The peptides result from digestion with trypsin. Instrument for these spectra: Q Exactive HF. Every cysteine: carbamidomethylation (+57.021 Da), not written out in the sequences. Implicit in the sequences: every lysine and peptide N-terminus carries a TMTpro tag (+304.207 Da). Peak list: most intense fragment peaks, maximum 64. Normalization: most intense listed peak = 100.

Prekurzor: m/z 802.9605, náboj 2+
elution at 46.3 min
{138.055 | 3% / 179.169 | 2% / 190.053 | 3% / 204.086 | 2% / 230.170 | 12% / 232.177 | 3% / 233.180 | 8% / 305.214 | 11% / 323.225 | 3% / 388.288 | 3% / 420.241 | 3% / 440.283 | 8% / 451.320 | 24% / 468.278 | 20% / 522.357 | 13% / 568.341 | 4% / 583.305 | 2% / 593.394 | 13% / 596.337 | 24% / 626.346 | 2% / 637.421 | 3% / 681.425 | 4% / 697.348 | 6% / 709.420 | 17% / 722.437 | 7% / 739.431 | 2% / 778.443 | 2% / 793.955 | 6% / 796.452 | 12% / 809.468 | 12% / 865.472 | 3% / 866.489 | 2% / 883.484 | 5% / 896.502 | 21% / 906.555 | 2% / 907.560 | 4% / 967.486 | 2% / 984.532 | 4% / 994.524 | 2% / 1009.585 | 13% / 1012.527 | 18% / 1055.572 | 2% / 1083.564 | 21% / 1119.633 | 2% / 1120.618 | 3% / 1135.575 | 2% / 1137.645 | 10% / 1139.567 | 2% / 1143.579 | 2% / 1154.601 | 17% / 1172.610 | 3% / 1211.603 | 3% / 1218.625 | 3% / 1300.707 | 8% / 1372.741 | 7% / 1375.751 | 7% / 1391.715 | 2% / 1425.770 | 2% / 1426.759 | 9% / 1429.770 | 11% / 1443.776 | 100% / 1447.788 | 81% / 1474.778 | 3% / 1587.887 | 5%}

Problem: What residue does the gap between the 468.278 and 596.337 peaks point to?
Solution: The spacing comes out at 128.059. That corresponds to glutamine (Q), residue mass 128.059.

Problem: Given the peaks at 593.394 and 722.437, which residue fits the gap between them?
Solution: The gap is 129.043, which matches glutamate (E), residue mass 129.043.

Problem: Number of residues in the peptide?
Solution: A total of 9 residues.

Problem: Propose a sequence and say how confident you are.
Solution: YQLSSEAAK
Probability: 99%
Alternatives: none

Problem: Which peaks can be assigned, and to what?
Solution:
305.214 intact tag
440.283 a1
451.320 y1
468.278 b1
522.357 y2
568.341 a2
593.394 y3
596.337 b2
681.425 a3
709.420 b3
722.437 y4
778.443 b4-H2O
793.955 p-H2O²⁺
796.452 b4
809.468 y5
865.472 b5-H2O
883.484 b5
896.502 y6
984.532 a6
994.524 b6-H2O
1009.585 y7
1012.527 b6
1055.572 a7
1083.564 b7
1119.633 y8-H2O
1120.618 y8-NH3
1137.645 y8
1154.601 b8

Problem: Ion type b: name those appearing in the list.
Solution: b1, b2, b3, b4, b5, b6, b7 and b8.

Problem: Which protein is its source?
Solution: Vacuolar protein sorting-associated protein 45 (Vps45, O08700), residues 177 to 185.

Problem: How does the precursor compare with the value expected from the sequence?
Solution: Error in ppm: -0.1 (calculated m/z 802.9606).

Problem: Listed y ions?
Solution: y1, y2, y3, y4, y5, y6, y7 and y8.